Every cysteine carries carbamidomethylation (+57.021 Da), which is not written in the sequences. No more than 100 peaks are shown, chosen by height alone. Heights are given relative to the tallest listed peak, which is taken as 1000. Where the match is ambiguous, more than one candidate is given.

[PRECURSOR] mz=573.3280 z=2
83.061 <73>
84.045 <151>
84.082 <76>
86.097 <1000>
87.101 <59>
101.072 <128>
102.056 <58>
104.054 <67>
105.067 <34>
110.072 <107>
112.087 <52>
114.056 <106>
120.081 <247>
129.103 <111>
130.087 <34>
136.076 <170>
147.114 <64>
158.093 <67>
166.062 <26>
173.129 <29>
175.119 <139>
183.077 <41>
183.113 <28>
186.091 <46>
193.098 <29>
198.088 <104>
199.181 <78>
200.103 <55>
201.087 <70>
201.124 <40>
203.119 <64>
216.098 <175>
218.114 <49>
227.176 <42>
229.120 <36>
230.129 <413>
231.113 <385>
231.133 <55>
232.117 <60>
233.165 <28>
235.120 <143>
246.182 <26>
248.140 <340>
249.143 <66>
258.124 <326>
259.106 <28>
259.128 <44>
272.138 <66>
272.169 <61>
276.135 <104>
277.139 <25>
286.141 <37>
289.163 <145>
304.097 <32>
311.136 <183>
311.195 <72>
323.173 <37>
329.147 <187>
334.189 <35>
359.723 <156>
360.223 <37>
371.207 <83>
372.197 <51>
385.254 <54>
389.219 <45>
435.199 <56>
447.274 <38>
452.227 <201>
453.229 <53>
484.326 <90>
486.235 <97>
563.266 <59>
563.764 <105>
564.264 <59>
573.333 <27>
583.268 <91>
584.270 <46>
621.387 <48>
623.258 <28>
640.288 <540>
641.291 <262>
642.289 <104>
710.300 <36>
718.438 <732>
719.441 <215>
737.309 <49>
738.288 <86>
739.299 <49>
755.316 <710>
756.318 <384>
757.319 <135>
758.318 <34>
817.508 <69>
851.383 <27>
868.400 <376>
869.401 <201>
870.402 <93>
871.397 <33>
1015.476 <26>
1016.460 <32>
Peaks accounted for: imm(Q-NH3) 84.045, imm(L/I) 86.097, imm(L/I) isotope 87.101, imm(Q) 101.072, imm(H) 110.072, imm(R-NH3) 112.087, b1 114.056, y1-NH3 158.093, y1 175.119, b2-H2O 183.077, b2 201.087, y2 272.169, b3-H2O 311.136, y5++ 311.195, b3 329.147, internal VPH 334.189, y6++ 359.723, y6++ isotope 360.223, b7-H2O++ 372.197, y3 385.254, internal PHVL 447.274, y4 484.326, y5 621.387, y6 718.438, y6 isotope 719.441, y7 817.508
Proposed sequence: [Acetyl]-ASQVPHVLPR
Conf.: probable, 90%
Theoretical neutral mass: 1144.6353 Da
Backbone bonds with an ion: 9 of 9
Source protein: Cystathionine beta-synthase (FUG_LOCUS323920, A0A4E9E9I7)
Species: Gibberella zeae

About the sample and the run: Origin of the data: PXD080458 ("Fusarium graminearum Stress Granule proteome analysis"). Source species: Fusarium graminearum. Sample conditions: extract: stress granule-enriched fraction. The digestion used trypsin. The mass spectrometer was Q Exactive.